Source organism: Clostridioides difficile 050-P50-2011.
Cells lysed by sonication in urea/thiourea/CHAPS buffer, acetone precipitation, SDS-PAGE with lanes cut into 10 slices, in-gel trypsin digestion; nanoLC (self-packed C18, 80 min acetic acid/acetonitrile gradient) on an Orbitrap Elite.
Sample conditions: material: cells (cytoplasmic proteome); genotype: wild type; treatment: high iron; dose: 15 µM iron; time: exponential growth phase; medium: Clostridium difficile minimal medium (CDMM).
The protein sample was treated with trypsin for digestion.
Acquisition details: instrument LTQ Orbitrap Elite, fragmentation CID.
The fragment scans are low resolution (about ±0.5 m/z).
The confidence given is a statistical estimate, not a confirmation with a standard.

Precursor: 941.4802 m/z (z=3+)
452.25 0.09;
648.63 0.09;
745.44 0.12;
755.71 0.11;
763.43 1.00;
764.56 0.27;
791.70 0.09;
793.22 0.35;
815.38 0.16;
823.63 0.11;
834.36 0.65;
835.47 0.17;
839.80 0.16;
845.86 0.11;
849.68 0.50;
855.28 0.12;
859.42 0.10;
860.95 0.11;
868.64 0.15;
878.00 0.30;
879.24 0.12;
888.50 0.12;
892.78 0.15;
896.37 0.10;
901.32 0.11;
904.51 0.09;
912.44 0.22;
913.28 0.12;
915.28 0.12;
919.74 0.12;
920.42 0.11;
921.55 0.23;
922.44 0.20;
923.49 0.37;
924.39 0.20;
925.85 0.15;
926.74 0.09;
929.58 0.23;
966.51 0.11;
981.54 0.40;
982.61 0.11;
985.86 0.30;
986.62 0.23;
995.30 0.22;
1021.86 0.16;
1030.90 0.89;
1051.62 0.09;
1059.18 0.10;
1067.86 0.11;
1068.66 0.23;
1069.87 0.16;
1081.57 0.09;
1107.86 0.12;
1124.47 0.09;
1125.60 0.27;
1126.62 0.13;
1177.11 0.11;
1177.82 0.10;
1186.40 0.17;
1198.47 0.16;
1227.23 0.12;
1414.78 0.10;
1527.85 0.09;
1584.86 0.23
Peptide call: VAVTGFITDFFDTLGIGSFAPTIAM[Oxidation]SK (prob. 0.99)
Calculated monoisotopic mass: 2821.4248 Da | Precursor mass error: -2.1 ppm | Intensity explained: 55% | Neutral mass: 2821.419 Da | Residues whose order the peaks leave open: V1-F6, I7-D9, F11-T13, P21-I23, A24-K27
Assigned peaks: 452.25 y_4, 648.63 y_13(2+), 745.44 y_7-H2O, 755.71 y_15(2+) or b_14-H2O(2+), 763.43 y_7, 793.22 b_15(2+), 834.36 y_8, 835.47 y_8 13C, 849.68 b_16(2+), 904.51 b_9, 912.44 b_18-H2O(2+), 921.55 b_18(2+), 981.54 y_9, 982.61 y_9 13C, 995.30 b_19(2+), 1030.90 b_20(2+), 1051.62 b_10, 1059.18 y_20-H2O(2+), 1068.66 y_10, 1124.47 y_21(2+), 1125.60 y_11, 1126.62 y_11 13C, 1177.11 b_23-H2O(2+), 1186.40 b_23(2+), 1414.78 b_13, 1527.85 b_14, 1584.86 b_15